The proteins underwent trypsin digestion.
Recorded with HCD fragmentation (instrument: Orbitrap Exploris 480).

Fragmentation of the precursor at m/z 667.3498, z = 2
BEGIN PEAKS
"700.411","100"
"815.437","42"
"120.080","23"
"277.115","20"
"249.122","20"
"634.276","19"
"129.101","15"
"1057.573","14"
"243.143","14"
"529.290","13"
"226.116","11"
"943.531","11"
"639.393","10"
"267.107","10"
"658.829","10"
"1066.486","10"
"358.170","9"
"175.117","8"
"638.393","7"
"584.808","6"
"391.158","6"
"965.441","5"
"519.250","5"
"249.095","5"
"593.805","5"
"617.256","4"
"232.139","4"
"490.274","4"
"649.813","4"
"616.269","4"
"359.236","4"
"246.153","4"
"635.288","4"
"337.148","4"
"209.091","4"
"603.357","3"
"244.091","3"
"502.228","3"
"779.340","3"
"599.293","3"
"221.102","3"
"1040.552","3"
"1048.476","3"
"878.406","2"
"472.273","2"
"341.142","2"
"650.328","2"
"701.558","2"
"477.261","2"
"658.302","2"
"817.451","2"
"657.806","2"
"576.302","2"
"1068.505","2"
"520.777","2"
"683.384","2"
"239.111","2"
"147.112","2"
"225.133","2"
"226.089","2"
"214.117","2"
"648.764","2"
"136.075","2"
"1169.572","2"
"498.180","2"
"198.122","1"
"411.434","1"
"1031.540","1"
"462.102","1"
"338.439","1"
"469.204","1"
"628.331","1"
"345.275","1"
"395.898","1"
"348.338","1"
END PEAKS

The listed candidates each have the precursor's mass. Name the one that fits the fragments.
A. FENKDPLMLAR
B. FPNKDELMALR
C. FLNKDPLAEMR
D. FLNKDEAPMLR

Candidate A. b and y ions matched in the spectrum: 16 for A, 5 for B, 2 for C and 2 for D.

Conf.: near certain
Peak assignments:
| m/z | ion |
|---|---|
| 120.080 | imm. F |
| 175.117 | y1 |
| 243.143 | internal NK |
| 244.091 | internal EN |
| 246.153 | y2 |
| 249.122 | a2 |
| 277.115 | b2 |
| 358.170 | internal NKD |
| 359.236 | y3 |
| 391.158 | b3 |
| 472.273 | y8(2+) |
| 490.274 | y4 |
| 502.228 | b4-17 |
| 519.250 | b4 |
| 520.777 | y9-17(2+) |
| 529.290 | y9(2+) |
| 584.808 | y10-18(2+) |
| 593.805 | y10(2+) |
| 603.357 | y5 |
| 616.269 | b5-18 |
| 617.256 | b5-17 |
| 634.276 | b5 |
| 658.829 | precursor-17(2+) |
| 683.384 | y6-17 |
| 700.411 | y6 |
| 815.437 | y7 |
| 943.531 | y8 |
| 1040.552 | y9-17 |
| 1057.573 | y9 |